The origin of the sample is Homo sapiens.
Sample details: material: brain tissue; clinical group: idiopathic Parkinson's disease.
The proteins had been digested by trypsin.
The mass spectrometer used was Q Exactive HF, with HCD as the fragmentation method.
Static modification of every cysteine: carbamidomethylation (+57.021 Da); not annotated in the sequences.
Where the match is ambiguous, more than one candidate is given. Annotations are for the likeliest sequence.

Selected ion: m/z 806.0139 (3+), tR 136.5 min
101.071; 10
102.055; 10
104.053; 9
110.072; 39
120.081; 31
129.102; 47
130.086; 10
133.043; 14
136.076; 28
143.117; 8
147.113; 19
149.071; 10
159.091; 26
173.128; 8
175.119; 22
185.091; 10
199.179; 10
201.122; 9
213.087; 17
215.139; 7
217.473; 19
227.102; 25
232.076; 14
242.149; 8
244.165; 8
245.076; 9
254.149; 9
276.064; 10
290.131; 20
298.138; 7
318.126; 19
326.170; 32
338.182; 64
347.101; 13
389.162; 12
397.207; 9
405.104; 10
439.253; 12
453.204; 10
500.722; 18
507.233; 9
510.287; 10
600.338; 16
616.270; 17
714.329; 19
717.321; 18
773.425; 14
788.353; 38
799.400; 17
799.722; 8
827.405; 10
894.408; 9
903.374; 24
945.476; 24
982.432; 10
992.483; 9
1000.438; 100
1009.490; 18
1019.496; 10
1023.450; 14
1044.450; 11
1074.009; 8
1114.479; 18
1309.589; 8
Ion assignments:
| m/z | ion |
|---|---|
| 175.119 | y1 +R |
| 338.182 | y2 +Y |
| 453.204 | y3 +D |
| 616.270 | y4 +Y |
| 717.321 | y5 +T |
| 788.353 | y6 +A |
| 903.374 | y7 +D |
| 1000.438 | y8 +P |
| 500.722 | y8++ |
| 1114.479 | y9 +N |
| 318.126 | b2 +WM |
| 389.162 | b3 +A |
| 714.329 | b6 +PEV |
| 827.405 | b7 +I |
| 982.432 | y8-H2O |
| 290.131 | a2 |
| 185.091 | int PD-CO |
| 213.087 | int PD |
| 227.102 | int PE |
| 232.076 | int AC |
| 245.076 | int DE |
| 276.064 | int CD |
| 298.138 | int APE |
| 326.170 | int PEV |
| 347.101 | int ACD |
| 397.207 | int APEV |
| 405.104 | int CDE |
| 439.253 | int PEVI |
| 102.055 | imm. E |
| 104.053 | imm. M |
| 133.043 | imm. C(cam) |
| 136.076 | imm. Y |
| 159.091 | imm. W |
Peptide matches: {"WMAPEVIACDENPDATYDYR": "99%"}
PTMs: only the fixed ones | Calculated monoisotopic mass: 2415.0147 Da | Neutral mass: 2415.020 Da